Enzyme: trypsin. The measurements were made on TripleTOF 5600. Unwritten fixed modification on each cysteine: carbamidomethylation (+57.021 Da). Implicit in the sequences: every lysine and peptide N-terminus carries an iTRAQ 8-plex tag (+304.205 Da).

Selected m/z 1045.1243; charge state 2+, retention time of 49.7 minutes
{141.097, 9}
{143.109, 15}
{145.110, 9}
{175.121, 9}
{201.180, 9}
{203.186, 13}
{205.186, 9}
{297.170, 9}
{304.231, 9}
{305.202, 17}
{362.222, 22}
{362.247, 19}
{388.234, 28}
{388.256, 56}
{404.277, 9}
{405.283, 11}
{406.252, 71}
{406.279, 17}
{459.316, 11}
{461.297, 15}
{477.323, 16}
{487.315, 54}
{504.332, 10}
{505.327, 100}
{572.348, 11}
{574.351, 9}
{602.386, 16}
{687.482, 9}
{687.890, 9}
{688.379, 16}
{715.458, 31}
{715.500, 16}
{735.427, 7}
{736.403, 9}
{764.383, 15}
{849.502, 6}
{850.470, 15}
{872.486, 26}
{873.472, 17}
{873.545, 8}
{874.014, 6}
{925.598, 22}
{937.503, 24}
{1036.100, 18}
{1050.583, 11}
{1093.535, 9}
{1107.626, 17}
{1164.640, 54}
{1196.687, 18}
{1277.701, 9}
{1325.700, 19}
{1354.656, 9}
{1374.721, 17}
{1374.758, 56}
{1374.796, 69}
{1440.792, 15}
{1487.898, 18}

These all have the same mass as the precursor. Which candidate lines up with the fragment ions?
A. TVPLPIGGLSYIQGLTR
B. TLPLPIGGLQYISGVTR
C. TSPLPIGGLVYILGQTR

Option: A; peptide: TVPLPIGGLSYIQGLTR.

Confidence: 99%
Matched peaks: 175.121 [y1]; 487.315 [b2-H2O]; 505.327 [b2]; 602.386 [b3]; 687.890 [y13²⁺]; 715.458 [b4]; 735.427 [y14-H2O²⁺]; 850.470 [y7]; 925.598 [b6]; 937.503 [y8]; 1036.100 [p-H2O²⁺]; 1050.583 [y9]; 1107.626 [y10]; 1164.640 [y11]; 1277.701 [y12]; 1374.758 [y13]